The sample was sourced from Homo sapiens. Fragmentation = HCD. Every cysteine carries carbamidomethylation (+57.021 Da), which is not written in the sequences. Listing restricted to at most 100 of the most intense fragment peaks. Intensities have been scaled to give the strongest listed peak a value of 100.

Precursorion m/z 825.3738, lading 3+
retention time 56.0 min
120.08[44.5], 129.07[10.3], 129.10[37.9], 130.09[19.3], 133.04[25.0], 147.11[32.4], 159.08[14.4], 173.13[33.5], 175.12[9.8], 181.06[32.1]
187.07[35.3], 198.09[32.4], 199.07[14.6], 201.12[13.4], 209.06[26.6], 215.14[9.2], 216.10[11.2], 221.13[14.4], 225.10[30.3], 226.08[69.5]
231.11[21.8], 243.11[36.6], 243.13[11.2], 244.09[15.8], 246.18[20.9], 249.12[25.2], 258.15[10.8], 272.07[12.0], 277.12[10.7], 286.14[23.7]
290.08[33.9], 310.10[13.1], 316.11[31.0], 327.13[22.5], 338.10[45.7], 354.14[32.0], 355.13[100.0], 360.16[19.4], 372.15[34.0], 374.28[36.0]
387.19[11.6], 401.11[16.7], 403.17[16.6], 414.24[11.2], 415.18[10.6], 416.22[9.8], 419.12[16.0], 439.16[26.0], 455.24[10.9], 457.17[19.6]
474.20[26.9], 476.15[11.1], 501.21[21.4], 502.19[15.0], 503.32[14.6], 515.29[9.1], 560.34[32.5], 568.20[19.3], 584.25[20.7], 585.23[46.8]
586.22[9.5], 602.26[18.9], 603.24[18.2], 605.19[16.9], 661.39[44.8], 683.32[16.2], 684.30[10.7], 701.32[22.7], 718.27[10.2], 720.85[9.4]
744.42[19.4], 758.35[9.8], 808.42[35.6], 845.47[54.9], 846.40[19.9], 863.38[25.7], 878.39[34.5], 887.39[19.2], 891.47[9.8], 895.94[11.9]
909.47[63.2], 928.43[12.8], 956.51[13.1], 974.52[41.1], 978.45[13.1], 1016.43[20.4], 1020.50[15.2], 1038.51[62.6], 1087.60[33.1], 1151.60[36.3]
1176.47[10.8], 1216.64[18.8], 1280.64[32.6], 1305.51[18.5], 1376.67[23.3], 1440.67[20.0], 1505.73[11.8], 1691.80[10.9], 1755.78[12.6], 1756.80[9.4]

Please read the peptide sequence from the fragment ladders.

Neutral precursor mass: 2473.100 Da, from m/z 825.3738 at charge 3+.

y series | from C-terminus | start H2O + H+ (19.018):
y1 147.11: +128.09 = K
y2 246.18: +99.07 = V
y3 374.28: +128.10 = K
y4 503.32: +129.04 = E
y5 560.34: +57.02 = G
y6 661.39: +101.05 = T
y7 808.42: +147.03 = M(+15.99)
y8 909.47: +101.05 = T
y9 1038.51: +129.04 = E
y10 1151.60: +113.09 = L/I
y11 1280.64: +129.04 = E
y12 1440.67: +160.03 = C(+57.02)
y ion 1755.78: +315.11 = a gap that may be E + W (this step gives no order)
Final y -> MH+: 718.33 = an unassigned stretch

With a proton (1.007) as the starting point, the b ladder from the N-terminus reads:
b2 243.11: +242.10 = a gap that may be N + Q (this step gives no order)
b3 372.15: +129.04 = E

Between the cleavages of b 372.15 and y 1755.78, by the precursor mass: 347.18 = an unassigned stretch

Putting the steps together: (242.10 Da)E(347.18 Da)(315.11 Da)CELETM[+15.9949]TGEKVK. This is not a full sequence. Each L may be isoleucine.

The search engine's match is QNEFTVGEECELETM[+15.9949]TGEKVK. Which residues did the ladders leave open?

242.10 Da is QN, whose residues add up to 242.102.
347.18 Da is FTV, whose residues add up to 347.185.
315.11 Da is GEE, whose residues add up to 315.107.
Its calculated mass is 2473.099 Da, and the precursor gives 2473.100.

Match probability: 99%
Ion assignments: 147.11 (y1), 246.18 (y2), 374.28 (y3), 503.32 (y4), 560.34 (y5), 661.39 (y6), 808.42 (y7), 909.47 (y8), 455.24 (y8 2+), 1038.51 (y9), 1151.60 (y10), 1280.64 (y11), 1440.67 (y12), 720.85 (y12 2+), 1755.78 (y15), 878.39 (y15 2+), 978.45 (y17 2+), 243.11 (b2), 372.15 (b3), 129.10 (y1-H2O), 130.09 (y1-NH3), 744.42 (y7-CH4SO), 845.47 (y8-CH4SO), 891.47 (y8-H2O), 974.52 (y9-CH4SO), 1020.50 (y9-H2O), 1087.60 (y10-CH4SO), 1216.64 (y11-CH4SO), 1376.67 (y12-CH4SO), 1505.73 (y13-CH4SO), 225.10 (b2-H2O), 226.08 (b2-NH3), 354.14 (b3-H2O), 355.13 (b3-NH3), 501.21 (b4-H2O), 502.19 (b4-NH3), 602.26 (b5-H2O), 603.24 (b5-NH3), 701.32 (b6-H2O), 758.35 (b7-H2O), 887.39 (b8-H2O), 1016.43 (b9-H2O), 1176.47 (b10-H2O), 1305.51 (b11-H2O), 159.08 (int TG), 173.13 (int TV-CO), 187.07 (int GE), 201.12 (int TV), 215.14 (int EL-CO), 216.10 (int NE-CO), 221.13 (int FT-CO), 231.11 (int FT-H2O), 243.13 (int EL), 244.09 (int NE), 249.12 (int FT), 258.15 (int EK), 272.07 (int EC-H2O), 277.12 (int EF), 286.14 (int VGE), 290.08 (int EC), 316.11 (int GEE), 387.19 (int TVGE), 401.11 (int EEC-H2O), 403.17 (int CEL), 414.24 (int GEKV), 415.18 (int VGEE), 416.22 (int TGEK), 419.12 (int EEC), 476.15 (int GEEC), 120.08 (Imm-F), 133.04 (Imm-C(cam))